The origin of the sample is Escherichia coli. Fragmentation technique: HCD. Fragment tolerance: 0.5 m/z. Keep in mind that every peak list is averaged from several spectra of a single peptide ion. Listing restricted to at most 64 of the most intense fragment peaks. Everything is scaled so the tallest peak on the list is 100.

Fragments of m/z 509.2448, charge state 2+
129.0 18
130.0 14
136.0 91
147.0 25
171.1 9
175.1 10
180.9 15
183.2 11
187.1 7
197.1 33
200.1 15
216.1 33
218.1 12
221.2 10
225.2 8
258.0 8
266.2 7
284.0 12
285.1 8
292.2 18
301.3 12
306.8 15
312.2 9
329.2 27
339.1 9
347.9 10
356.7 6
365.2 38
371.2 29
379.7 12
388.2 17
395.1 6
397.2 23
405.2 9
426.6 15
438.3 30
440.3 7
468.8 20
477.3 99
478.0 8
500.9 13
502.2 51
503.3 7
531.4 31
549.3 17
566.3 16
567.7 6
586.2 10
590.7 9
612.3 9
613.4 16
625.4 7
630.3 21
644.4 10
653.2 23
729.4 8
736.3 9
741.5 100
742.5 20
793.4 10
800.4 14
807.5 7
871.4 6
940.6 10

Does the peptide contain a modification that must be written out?
Yes. Mods: cyclisation to pyroglutamate on Q1 and oxidation on M6.

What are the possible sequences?
Q[Gln->pyro-Glu]LYQHM[Oxidation]AK
Reliability: 0.99

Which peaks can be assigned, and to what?
y1-H2O 129.0; imm(Y) 136.0; y1 147.0; a2 197.1; y2-H2O 200.1; y2 218.1; b2 225.2; y3 365.2; b3-NH3 371.2; b3 388.2; y6²⁺ 397.2; y4 502.2; y4 13C 503.3; a5 625.4; y5 630.3; b5 653.2; y6 793.4; b6 800.4; b7 871.4